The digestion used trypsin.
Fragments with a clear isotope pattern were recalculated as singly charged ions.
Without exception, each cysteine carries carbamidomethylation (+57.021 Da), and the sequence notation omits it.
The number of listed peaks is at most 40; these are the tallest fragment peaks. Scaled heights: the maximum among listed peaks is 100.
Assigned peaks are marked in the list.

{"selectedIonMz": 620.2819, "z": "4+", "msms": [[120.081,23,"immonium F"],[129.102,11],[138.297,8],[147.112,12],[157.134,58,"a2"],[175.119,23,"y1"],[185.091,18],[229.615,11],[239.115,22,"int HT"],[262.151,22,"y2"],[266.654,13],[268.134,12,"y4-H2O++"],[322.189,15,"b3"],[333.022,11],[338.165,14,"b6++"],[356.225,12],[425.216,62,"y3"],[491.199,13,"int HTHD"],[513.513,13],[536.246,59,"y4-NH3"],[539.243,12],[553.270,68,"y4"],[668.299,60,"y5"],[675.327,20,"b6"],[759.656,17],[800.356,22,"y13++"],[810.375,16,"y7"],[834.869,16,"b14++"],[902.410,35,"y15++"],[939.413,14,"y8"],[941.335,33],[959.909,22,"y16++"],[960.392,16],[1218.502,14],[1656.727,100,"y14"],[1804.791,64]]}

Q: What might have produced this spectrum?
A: ALHTHDFGPERYDEAADQYSR
Est. probability: 99%